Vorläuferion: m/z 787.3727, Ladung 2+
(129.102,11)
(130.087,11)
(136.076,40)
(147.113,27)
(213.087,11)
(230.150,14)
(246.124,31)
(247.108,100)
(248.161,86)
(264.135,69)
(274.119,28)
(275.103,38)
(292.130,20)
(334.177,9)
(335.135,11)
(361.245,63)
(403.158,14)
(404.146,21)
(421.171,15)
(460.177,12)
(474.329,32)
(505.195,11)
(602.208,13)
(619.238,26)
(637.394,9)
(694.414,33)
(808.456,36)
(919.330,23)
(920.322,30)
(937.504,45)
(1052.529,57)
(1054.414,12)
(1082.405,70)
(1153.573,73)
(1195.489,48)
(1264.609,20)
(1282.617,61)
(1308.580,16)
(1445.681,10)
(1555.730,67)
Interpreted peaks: 147.11 -> y1 +K, 248.16 -> y2 +T, 361.25 -> y3 +I, 474.33 -> y4 +I, 637.39 -> y5 +Y, 694.41 -> y6 +G, 808.46 -> y7 +N, 937.50 -> y8 +E, 1052.53 -> y9 +D, 1153.57 -> y10 +T, 1282.62 -> y11 +E, 1445.68 -> y12 +Y, 292.13 -> b2 +QY, 421.17 -> b3 +E, 129.10 -> y1-H2O, 130.09 -> y1-NH3, 230.15 -> y2-H2O, 1264.61 -> y11-H2O, 274.12 -> b2-H2O, 275.10 -> b2-NH3, 403.16 -> b3-H2O, 404.15 -> b3-NH3, 505.20 -> b4-NH3, 619.24 -> b5-H2O, 920.32 -> b8-NH3, 1082.41 -> b9-H2O, 1195.49 -> b10-H2O, 1308.58 -> b11-H2O, 264.14 -> a2, 334.18 -> internal GYI, 335.14 -> internal NGY, 136.08 -> immonium Y
Suggested sequence: QYETDENGYIITK
Posterior probability: 0.99
Chemical formula: C69H104N16O26
Theoretical neutral mass: 1572.7308 Da
Error: +0.1 ppm
Share of listed intensity explained: 80%
Backbone bonds with an ion: 12 of 12
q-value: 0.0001
Neutral mass: 1572.731 Da
Order not shown by the fragments: none

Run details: Organisms in this study: Spodoptera frugiperda and Trichoplusia ni. The sample was digested using trypsin. Peaks come from MaxQuant's processed lists, in which most multiply charged fragments are given as 1+.